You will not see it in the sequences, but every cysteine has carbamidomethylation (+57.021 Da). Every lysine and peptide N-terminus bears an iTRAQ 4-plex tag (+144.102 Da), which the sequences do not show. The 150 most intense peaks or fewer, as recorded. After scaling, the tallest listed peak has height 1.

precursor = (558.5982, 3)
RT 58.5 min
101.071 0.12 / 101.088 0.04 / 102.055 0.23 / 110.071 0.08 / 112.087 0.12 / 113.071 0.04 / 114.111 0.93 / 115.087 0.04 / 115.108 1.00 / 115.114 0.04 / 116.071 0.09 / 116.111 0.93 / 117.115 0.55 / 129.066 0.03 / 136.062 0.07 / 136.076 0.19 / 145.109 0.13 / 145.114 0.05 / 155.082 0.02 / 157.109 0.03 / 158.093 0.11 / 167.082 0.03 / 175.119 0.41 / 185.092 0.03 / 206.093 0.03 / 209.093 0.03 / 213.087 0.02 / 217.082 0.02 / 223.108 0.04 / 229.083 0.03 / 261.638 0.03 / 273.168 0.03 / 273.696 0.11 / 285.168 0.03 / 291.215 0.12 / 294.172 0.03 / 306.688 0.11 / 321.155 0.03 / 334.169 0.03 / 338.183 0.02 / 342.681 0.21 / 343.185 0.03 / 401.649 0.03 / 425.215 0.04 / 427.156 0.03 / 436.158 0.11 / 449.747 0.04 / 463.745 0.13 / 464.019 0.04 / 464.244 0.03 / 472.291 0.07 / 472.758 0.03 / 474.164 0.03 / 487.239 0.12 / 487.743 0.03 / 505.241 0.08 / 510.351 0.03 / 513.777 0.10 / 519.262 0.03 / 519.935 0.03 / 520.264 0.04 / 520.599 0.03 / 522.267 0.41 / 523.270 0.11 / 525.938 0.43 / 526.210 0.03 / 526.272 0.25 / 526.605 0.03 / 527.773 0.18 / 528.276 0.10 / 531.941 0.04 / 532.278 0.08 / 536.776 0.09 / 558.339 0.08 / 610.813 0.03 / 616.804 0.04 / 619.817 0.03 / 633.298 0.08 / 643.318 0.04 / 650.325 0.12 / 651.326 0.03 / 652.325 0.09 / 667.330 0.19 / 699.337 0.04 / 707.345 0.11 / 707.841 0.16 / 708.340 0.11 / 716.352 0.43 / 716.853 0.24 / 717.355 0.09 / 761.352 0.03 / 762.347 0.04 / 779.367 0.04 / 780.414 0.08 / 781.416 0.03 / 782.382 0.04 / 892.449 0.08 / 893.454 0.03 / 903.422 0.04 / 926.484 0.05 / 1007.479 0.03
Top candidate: QAS(+79.97)RDLEQPSYR 0.99
Molecular formula: C64[13C]3H109N21[15N]O26P; Monoisotopic mass: 1672.7692 Da; Matched intensity: 67%; Bonds covered: 9 of 11; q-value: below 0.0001; Order not shown by the fragments: A2-R4
Peak labels: 101.071 is immonium Q, 102.055 is immonium E, 112.087 is immonium R-17, 114.111 is reporter ion, 115.108 is reporter ion, 115.114 is reporter ion, 116.111 is reporter ion, 117.115 is reporter ion, 136.076 is immonium Y, 145.109 is cleaved tag, 157.109 is y1-18, 158.093 is y1-17, 167.082 is int PS-18, 175.119 is y1, 185.092 is int PS, 261.638 is y4^2, 273.168 is b1, 285.168 is b4-98^2, 321.155 is y2-17, 338.183 is y2, 342.681 is b5-98^2, 343.185 is b5-98^2+i, 425.215 is y3, 463.745 is b7-98^2, 464.244 is b7-98^2+i, 505.241 is y4-17, 522.267 is y4, 523.270 is y4+i, 525.938 is p-98^3, 526.272 is p-98^3+i, 526.605 is p-98^3+2i, 527.773 is b8-98^2, 528.276 is b8-98^2+i, 616.804 is y10-98^2, 619.817 is b10-98^2, 633.298 is y5-17, 650.325 is y5, 651.326 is y5+i, 652.325 is y11-98^2, 761.352 is y6-18, 762.347 is y6-17, 779.367 is y6, 892.449 is y7, 893.454 is y7+i, 926.484 is b7-98, 1007.479 is y8

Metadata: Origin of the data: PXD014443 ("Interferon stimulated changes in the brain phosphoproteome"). The specimen is from Mus musculus. The proteins had been digested by trypsin. Instrument | Q Exactive.